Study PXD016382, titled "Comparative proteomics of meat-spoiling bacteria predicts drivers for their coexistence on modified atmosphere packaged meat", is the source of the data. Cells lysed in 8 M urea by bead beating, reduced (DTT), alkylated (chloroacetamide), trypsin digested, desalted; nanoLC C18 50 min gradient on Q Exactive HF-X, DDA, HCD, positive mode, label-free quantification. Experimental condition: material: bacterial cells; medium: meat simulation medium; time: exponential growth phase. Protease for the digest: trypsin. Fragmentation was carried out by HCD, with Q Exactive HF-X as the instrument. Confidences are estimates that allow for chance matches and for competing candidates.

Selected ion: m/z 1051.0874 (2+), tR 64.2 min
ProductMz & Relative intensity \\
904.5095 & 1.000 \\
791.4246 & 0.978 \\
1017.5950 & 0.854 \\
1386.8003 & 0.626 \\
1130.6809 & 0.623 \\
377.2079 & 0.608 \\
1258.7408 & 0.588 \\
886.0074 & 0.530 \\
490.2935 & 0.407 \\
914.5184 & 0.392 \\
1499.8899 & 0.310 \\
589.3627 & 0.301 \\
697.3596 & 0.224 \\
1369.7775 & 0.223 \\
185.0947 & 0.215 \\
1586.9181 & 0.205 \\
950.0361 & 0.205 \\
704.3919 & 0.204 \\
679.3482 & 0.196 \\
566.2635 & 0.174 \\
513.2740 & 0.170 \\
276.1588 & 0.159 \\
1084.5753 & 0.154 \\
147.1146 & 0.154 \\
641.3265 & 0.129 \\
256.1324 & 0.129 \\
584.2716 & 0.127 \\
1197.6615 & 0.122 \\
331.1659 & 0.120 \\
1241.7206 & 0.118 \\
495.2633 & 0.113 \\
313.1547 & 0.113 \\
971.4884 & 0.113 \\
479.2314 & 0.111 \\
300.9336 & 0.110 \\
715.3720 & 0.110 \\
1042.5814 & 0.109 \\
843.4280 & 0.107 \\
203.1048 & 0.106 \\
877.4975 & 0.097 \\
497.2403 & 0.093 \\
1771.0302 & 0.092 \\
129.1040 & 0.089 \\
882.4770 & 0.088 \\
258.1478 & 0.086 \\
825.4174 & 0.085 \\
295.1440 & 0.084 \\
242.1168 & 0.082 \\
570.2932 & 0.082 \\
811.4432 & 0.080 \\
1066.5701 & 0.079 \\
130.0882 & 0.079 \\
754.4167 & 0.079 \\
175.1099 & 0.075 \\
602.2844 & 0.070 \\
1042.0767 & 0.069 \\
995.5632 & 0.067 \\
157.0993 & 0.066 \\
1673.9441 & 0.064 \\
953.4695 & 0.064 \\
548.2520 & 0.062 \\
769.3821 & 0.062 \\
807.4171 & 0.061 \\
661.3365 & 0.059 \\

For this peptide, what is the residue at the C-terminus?
K = lysine.

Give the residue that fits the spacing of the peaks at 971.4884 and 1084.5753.
Spacing 113.0869 -> leucine or isoleucine (L/I), residue mass 113.0841.

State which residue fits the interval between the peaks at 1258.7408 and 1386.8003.
The two peaks differ by 128.0595; this matches glutamine (Q), residue mass 128.0586.

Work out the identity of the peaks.
y1 147.1146, y2 276.1588, y3 377.2079, y4 490.2935, y5 589.3627, y6 704.3919, y7 791.4246, y8 904.5095, y9 1017.5950, y10 1130.6809, y11 1258.7408, y12 1386.8003, y13 1499.8899, y14 1586.9181, y15 1673.9441, y16++ 886.0074, y17++ 914.5184, y18++ 950.0361, b2 203.1048, b4 331.1659, b7 602.2844, b8 715.3720, b9 843.4280, b10 971.4884, b11 1084.5753, b12 1197.6615, y1-H2O 129.1040, y1-NH3 130.0882, y2-H2O 258.1478, y11-NH3 1241.7206, y12-NH3 1369.7775, y16-NH3++ 877.4975, b2-H2O 185.0947, b3-H2O 256.1324, b4-H2O 313.1547, b6-H2O 497.2403, b7-H2O 584.2716, b8-H2O 697.3596, b9-H2O 825.4174, b11-H2O 1066.5701, a2 175.1099, precursor-H2O++ 1042.0767, precursor-NH3++ 1042.5814, int(GPS) 242.1168, int(PSSLQ) 513.2740

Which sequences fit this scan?
TTAGPSSLQQLIISDVLTEK 0.99

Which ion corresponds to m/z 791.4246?
At m/z 791.4246 the ion is y7, which denotes the last 7 residues (SDVLTEK), charge 1+.

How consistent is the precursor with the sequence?
Taking 1051.0730 as the calculated m/z, the error equals +13.7 ppm.

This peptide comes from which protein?
Foldase protein PrsA (prsA, A0AAW9K647, Carnobacterium maltaromaticum), residues 45 to 64.

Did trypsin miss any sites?
Missed cleavages: none.